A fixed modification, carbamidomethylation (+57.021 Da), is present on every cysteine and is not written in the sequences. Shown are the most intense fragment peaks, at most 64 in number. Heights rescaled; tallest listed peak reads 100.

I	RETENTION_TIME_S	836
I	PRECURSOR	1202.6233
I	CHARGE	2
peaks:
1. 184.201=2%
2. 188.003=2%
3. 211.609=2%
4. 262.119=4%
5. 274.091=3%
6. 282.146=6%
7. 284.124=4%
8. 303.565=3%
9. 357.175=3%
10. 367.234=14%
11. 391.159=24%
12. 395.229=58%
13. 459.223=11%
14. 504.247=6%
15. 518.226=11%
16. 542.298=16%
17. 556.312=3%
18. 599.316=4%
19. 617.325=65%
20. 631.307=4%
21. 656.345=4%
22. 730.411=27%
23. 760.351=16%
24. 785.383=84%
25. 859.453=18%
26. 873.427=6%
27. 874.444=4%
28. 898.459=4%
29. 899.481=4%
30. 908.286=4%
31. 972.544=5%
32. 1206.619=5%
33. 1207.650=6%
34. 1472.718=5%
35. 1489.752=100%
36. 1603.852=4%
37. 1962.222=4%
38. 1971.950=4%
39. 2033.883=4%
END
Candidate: LNAIFNEIPADYAIELPSTNAK (probable, 90%)
Modifications: none | Molecular formula: C109H170N26O35 | Mass error: -0.1 ppm | Matched intensity: 82% | Backbone bonds with an ion: 5 of 21 | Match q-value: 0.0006 | Measured neutral mass: 2403.232 Da | Order not shown by the fragments: L1-I8, P9-A13, P17-K22
Peak annotations:
mz,ion
262.119,int(FN)
282.146,b3-NH3
284.124,int(PAD)
357.175,int(NEI)
391.159,int(FNE)
395.229,b4-NH3
504.247,int(IFNE)
518.226,int(PADYA)
542.298,b5-NH3
599.316,y6-H2O
617.325,y6
631.307,int(PADYAI)
656.345,b6-NH3
730.411,y7
785.383,b7-NH3
859.453,y8
898.459,b8-NH3
972.544,y9
1472.718,y14-NH3
1489.752,y14

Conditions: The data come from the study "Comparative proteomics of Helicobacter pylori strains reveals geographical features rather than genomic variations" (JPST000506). The sample: organism: Helicobacter pylori. Proteolysis: trypsin.